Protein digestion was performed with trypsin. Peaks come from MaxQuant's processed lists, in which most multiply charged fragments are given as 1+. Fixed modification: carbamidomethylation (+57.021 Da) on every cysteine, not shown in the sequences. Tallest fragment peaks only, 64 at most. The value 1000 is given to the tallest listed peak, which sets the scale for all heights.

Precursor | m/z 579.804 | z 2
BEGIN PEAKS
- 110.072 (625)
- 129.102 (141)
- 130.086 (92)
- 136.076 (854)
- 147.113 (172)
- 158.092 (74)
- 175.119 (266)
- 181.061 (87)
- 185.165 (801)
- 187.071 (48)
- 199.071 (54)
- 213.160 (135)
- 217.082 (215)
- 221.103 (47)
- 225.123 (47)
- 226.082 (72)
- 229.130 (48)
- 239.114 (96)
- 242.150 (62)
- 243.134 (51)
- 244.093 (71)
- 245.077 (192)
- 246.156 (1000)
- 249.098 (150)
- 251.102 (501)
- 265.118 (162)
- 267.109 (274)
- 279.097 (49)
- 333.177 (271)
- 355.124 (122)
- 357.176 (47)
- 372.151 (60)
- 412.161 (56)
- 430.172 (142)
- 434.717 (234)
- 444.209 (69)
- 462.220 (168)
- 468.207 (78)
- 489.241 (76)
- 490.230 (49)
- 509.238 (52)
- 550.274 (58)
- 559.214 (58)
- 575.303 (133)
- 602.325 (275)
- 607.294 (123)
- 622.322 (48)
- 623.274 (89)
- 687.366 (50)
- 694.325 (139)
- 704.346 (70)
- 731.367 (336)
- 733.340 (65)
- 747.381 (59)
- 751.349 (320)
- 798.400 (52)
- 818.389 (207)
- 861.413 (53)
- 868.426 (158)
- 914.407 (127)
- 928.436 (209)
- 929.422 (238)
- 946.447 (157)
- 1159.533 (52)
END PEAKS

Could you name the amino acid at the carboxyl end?
That is lysine (K).

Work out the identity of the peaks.
y1 +K 147.11 | y3 +GE 333.18 | y4 +E 462.22 | y5 +L 575.30 | y6 +E 704.35 | y7 +N 818.39 | y8 +Q 946.45 | b2 +VI 213.16 | y1-H2O 129.10 | y1-NH3 130.09 | y4-H2O 444.21 | y8-H2O 928.44 | y8-NH3 929.42 | a2 185.17 | internal NEL 357.18 | internal QNE 372.15

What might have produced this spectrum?
VIQNELEGEK
Reliability: 99%

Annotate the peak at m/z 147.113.
The signal at m/z 147.113 is annotated y1: the last residue (K), charge 1+.

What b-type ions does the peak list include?
b2.

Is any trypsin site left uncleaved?
No, none.

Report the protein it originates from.
SFRICE_010556 (SFRICE_010556, A0A2H1VKI1, Spodoptera frugiperda), residues 287 to 296; it is shared, with other genes numbering 1.